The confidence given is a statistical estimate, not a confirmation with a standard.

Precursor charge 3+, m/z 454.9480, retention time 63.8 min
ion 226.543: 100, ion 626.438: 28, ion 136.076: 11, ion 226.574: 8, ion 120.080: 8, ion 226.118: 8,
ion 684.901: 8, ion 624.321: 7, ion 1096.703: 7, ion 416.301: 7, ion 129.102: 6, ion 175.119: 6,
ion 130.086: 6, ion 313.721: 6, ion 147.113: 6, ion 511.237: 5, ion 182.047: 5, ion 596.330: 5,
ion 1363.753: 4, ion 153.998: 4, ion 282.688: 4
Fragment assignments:
626.438 → y5
226.118 → b2
624.321 → b6
416.301 → y3
175.119 → y1
313.721 → y5 2+
511.237 → b5
Match: PQMPGLIPLIKR
Conf.: 99%
PTMs: none | Matched intensity: 27% | Neutral mass: 1361.822 Da | Peptide ends: one end was not made by the enzyme

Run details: Sample species: Fomitopsis pinicola. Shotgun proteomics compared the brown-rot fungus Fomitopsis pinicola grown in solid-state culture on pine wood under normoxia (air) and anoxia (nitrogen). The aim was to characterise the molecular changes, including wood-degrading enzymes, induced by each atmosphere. Digestion enzyme: trypsin. Spectra from Orbitrap Exploris 480.